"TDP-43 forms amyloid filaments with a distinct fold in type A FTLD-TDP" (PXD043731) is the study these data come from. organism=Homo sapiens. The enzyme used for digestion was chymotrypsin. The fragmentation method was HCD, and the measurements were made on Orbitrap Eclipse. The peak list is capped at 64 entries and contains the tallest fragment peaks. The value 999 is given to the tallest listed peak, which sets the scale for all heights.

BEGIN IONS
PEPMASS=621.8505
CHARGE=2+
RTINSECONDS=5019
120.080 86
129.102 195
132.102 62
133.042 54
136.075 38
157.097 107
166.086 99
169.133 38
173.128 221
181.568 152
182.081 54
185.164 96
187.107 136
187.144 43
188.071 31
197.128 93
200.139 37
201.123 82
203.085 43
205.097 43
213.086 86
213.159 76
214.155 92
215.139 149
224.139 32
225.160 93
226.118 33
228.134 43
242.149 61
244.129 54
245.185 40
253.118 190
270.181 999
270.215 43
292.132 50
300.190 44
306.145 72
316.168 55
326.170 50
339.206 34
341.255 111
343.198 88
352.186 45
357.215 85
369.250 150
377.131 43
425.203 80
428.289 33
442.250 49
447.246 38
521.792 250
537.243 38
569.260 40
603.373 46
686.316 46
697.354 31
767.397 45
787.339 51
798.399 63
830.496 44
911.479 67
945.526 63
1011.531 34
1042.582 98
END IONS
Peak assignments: 132.102: y1; 830.496: y7; 945.526: y8; 1042.582: y9; 521.792: y9^2; 201.123: b2; 242.149: y2-18; 173.128: a2; 270.181: a3; 326.170: int(PDI); 357.215: int(DIK)
Top hit: LSPDIKTLDQI
How sure: very weak
Alternative assignments: SLPDLNEKTLL - very weak
More than one sequence is compatible with the scan.
Precursor neutral mass: 1241.686 Da